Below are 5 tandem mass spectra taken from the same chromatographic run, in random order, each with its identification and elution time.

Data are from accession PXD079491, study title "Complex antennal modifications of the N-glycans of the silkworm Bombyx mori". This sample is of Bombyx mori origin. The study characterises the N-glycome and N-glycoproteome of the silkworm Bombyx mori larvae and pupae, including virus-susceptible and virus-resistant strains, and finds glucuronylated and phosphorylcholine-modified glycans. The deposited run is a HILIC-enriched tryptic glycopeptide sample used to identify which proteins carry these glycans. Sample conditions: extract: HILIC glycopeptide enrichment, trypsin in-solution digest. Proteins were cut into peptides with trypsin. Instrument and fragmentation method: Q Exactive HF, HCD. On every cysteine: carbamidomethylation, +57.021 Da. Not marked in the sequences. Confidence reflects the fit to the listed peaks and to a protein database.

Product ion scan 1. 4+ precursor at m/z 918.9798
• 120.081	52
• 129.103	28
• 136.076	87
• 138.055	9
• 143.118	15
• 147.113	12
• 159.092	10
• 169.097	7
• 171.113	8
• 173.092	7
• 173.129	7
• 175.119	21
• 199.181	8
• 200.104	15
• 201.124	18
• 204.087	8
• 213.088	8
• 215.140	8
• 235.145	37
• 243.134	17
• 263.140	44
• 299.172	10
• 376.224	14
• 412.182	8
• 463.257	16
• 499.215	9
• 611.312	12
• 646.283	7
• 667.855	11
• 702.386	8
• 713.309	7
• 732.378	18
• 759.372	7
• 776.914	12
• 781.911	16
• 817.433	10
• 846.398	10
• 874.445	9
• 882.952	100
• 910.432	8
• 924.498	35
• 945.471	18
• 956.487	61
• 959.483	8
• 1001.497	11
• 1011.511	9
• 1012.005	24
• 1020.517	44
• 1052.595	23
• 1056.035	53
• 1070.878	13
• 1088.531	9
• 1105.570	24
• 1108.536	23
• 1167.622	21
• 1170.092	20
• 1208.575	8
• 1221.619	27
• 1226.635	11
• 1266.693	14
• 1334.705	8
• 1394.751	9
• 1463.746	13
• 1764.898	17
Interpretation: VYISPAAGDAYLLEVAQFPDSAQVDKPTQFYIR - 99%
Marked peaks:
882.952,y15++
136.076,Y immonium
956.487,y16++
1056.035,y18++
120.081,F immonium
263.140,b2
1020.517,y17++
235.145,a2
924.498,y7
1221.619,b12
1012.005,y17-NH3++
1105.570,y19++
1052.595,y8
1108.536,b11
175.119,y1
1167.622,y9
1170.092,y20++
201.124,int(IS)
945.471,b10
243.134,int(LE)
1764.898,y15
463.257,b4
200.104,int(AQ)
143.118,int(VA-CO)
1266.693,y10
376.224,b3
1070.878,y29+++
1463.746,b14
776.914,y13++
1226.635,y21++
299.172,int(VAQ)
499.215,int(PDSAQ)
1011.511,y17-H2O++
1394.751,y11
171.113,int(VA)
702.386,b7
215.140,int(LE-CO)
1334.705,b13
213.088,int(PD)
412.182,int(PAAGD)
169.097,int(PA)
173.129,int(IS-CO)
Recorded at 191.9 min

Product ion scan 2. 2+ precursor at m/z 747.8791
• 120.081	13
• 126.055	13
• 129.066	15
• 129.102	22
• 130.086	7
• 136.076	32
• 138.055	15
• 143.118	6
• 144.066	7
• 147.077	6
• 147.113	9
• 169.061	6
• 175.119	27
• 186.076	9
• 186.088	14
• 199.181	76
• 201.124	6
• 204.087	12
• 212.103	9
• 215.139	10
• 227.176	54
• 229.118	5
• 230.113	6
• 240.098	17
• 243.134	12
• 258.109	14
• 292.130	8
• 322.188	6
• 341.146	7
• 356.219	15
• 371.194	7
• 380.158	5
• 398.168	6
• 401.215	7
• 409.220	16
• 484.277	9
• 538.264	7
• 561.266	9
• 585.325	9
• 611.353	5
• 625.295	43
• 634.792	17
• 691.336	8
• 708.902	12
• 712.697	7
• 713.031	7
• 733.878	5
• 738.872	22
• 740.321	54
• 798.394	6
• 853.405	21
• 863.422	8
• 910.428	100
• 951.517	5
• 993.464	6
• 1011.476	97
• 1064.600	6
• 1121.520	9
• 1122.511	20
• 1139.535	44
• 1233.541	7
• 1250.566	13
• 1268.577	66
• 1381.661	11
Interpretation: ILEQTGLDSESFR - 99%
Marked peaks:
910.428,y8
1011.476,y9
199.181,a2
1268.577,y11
227.176,b2
740.321,y6
1139.535,y10
625.295,y5
175.119,y1
738.872,precursor-H2O++
853.405,y7
1122.511,y10-NH3
634.792,y11++
240.098,int(EQ-H2O)
409.220,y3
356.219,b3
258.109,int(EQ)
1250.566,y11-H2O
120.081,F immonium
243.134,int(LE)
1381.661,y12
215.139,int(LE-CO)
1121.520,y10-H2O
585.325,b5
212.103,int(QT-H2O)
561.266,y10-H2O++
484.277,b4
691.336,y12++
371.194,int(LEQ)
538.264,y4
230.113,int(QT)
322.188,y2
993.464,y9-H2O
201.124,int(LD-CO)
229.118,int(LD)
Recorded at 104.6 min

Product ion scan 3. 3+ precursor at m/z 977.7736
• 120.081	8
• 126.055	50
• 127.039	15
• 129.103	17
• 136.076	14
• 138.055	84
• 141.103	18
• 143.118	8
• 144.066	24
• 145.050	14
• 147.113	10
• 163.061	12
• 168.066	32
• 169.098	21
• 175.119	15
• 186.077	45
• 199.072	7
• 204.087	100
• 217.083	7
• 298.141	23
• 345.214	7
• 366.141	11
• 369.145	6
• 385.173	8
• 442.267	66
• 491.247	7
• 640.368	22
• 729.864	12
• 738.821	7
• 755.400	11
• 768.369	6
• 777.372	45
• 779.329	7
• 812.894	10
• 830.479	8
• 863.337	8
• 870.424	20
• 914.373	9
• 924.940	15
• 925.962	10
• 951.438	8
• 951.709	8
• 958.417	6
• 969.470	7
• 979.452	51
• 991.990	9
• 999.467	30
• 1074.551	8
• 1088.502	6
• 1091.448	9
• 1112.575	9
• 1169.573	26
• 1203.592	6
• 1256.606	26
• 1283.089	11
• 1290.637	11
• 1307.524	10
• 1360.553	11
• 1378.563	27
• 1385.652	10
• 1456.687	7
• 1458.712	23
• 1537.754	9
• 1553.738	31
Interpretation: ENSGTTGSEIDSEAPAESGLEDDPTPPTK - 99%
Marked peaks:
442.267,y4
777.372,y15++
1553.738,y15
999.467,y9
1378.563,b14
1169.573,y11
1256.606,y12
298.141,int(EAP)
640.368,y6
870.424,y8
129.103,y1-H2O
1360.553,b14-H2O
755.400,y7
1385.652,y13
147.113,y1
1307.524,b13
812.894,y16++
1091.448,b11
863.337,b9
385.173,int(SEAP)
345.214,y3
1456.687,y14
958.417,b10-H2O
768.369,y15-H2O++
Recorded at 86.6 min

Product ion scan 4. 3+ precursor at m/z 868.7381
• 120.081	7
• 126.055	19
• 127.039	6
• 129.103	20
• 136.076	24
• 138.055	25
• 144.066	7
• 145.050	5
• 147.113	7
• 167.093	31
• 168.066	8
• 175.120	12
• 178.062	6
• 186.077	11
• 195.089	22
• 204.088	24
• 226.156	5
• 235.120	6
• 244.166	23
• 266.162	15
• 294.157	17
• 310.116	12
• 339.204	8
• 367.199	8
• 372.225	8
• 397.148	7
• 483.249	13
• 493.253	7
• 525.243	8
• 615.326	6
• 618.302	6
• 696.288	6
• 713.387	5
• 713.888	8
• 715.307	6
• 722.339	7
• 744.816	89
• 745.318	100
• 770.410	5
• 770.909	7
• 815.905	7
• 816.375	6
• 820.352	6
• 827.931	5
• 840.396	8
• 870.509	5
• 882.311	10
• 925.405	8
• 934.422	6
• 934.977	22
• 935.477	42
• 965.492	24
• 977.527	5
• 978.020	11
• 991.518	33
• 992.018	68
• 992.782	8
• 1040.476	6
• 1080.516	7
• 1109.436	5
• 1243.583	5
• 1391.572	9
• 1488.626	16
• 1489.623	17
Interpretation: GHDSKPSDTPGPNAYDPHLMDGAPK - 99%
Marked peaks:
167.093,a2
136.076,Y immonium
965.492,y9
244.166,y2
195.089,b2
129.103,y1-H2O
483.249,y9++
310.116,b3
525.243,b5
372.225,y4
840.396,y16++
925.405,b9
147.113,y1
1080.516,y10
397.148,b4
820.352,b16++
1040.476,y20++
226.156,y2-H2O
1243.583,y11
Recorded at 82.1 min

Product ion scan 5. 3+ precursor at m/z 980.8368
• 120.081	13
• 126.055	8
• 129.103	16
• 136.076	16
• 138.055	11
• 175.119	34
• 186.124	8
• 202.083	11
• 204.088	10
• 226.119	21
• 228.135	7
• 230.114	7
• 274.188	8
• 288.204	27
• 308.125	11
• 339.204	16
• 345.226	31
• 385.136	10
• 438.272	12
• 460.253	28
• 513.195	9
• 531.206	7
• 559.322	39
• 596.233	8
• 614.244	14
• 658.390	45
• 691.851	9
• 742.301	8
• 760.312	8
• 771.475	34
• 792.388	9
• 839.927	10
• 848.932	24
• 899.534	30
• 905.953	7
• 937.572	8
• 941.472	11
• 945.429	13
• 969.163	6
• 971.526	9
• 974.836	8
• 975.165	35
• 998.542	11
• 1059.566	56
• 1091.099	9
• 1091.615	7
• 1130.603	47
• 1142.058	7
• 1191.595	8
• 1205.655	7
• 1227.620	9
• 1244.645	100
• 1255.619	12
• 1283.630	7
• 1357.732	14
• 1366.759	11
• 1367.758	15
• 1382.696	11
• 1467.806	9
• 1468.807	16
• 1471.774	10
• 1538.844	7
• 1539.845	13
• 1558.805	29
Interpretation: EGTDQTQGKPQLVSNINACQLVVDAVR - 99%
Marked peaks:
1244.645,y11
1059.566,y9
1130.603,y10
658.390,y6
559.322,y5
975.165,precursor-NH3+++
771.475,y7
175.119,y1
345.226,y3
899.534,y8
1558.805,y14
460.253,y4
848.932,b16++
226.119,int(PQ)
339.204,int(PQL)
614.244,b6-H2O
1357.732,y12
945.429,b9
438.272,int(PQLV)
941.472,b18++
1382.696,b13
202.083,int(SN)
998.542,y18++
1471.774,y13
839.927,b16-H2O++
385.136,b4-H2O
1227.620,y11-NH3
792.388,b15++
1091.099,y20++
691.851,b13++
513.195,b5-H2O
974.836,precursor-H2O+++
1191.595,b22++
742.301,b7-H2O
760.312,b7
274.188,y2
186.124,int(GK)
228.135,int(NI)
905.953,b17++
531.206,b5
1283.630,b12
230.114,int(QT)
1142.058,b21++
1205.655,y22++
Recorded at 150.6 min